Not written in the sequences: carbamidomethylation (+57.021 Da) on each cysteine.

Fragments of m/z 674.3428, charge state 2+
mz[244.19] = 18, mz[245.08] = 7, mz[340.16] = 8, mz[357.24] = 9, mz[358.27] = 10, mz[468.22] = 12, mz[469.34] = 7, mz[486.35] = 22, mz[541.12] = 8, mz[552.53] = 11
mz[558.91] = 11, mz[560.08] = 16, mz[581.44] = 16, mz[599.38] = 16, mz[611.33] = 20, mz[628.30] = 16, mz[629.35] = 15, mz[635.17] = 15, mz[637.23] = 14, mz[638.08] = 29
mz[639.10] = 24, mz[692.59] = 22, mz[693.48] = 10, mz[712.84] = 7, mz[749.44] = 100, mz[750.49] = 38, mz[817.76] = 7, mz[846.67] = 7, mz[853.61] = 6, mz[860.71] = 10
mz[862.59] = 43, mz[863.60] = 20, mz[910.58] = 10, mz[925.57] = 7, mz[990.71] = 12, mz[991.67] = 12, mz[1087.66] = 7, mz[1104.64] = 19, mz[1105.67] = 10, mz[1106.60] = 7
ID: EDIQLGGYDIPK
Confidence: 99%
Modifications: none; Chemical formula: C60H94N14O21; Mass error: -0.6 ppm; Matched intensity: 60%; Backbone bonds with an ion: 7 of 11
Assigned peaks: 244.19 (y(2)), 357.24 (y(3)), 358.27 (b(3)), 468.22 (b(4)-H2O), 486.35 (b(4)), 552.53 (y(10)++), 581.44 (b(5)-H2O), 599.38 (b(5)), 692.59 (y(6)), 693.48 (y(6) isotope), 749.44 (y(7)), 750.49 (y(7) isotope), 862.59 (y(8)), 863.60 (y(8) isotope), 990.71 (y(9)), 1087.66 (b(10)-NH3), 1104.64 (b(10)), 1105.67 (b(10) isotope)

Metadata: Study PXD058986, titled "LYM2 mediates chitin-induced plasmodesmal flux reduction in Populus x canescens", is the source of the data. This sample is of Populus tremula x Populus alba origin. Recorded for this sample: strain: INRA 717-1B4; material: leaf; extract: chitin bead affinity pull-down, SDS-PAGE gel slice in-gel tryptic digest. The peptides result from digestion with trypsin. Recorded on LTQ Orbitrap Velos. Fragments were measured at unit resolution, so match them within 0.5 m/z.